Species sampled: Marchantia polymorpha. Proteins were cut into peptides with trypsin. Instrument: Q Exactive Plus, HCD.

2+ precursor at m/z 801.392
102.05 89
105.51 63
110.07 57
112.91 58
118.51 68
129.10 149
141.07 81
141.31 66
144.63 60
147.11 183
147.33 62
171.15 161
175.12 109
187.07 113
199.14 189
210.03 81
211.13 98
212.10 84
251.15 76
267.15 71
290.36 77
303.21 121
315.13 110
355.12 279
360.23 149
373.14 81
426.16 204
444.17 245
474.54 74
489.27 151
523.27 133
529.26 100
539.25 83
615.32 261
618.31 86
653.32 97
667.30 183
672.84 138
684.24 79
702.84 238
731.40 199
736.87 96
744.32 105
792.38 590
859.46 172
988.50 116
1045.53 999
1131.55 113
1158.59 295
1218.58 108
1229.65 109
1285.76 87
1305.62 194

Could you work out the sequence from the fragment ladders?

The precursor sits at m/z 801.392 with charge 2+, so the neutral mass is 1600.769 Da.

y series, read from the C-terminus, starting from water plus a proton (19.018):
y1 147.11: +128.09 = K
y2 303.21: +156.10 = R
y3 360.23: +57.02 = G
y4 489.27: +129.04 = E
y5 618.31: +129.04 = E
y6 731.40: +113.09 = L/I
y7 859.46: +128.06 = Q
y8 988.50: +129.04 = E
y9 1045.53: +57.03 = G
y10 1158.59: +113.06 = L/I
Remaining mass between the last y ion and MH+: 443.19 = an unassigned stretch

Here is the b series, read from the N-terminus and starting from a proton (1.007):
b ion 187.07: +186.06 = tentatively W, or A + D, or E + G, order unknown
b ion 373.14: +186.07 = tentatively W, or A + D, or E + G, order unknown
b ion 444.17: +71.03 = A

Putting the steps together: <gap 186.06><gap 186.07>ALGEQLEEGRK. This is not a full sequence. L is written for L/I.

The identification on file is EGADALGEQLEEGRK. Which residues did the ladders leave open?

EG accounts for the 186.06 gap (calc. 186.064).
AD accounts for the 186.07 gap (calc. 186.064).
The peptide's calculated mass is 1600.769 Da.

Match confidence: 99%
Assigned peaks: 102.05 (a1), 129.10 (y1-H2O), 147.11 (y1), 187.07 (b2), 303.21 (y2), 315.13 (GEQ internal), 355.12 (b4-H2O), 360.23 (y3), 373.14 (b4), 426.16 (b5-H2O), 444.17 (b5), 489.27 (y4), 523.27 (y9^2+), 539.25 (b6-H2O), 615.32 (y11^2+), 618.31 (y5), 672.84 (y12^2+), 731.40 (y6), 736.87 (y14^2+), 792.38 (precursor-H2O^2+), 859.46 (y7), 988.50 (y8), 1045.53 (y9), 1158.59 (y10), 1229.65 (y11)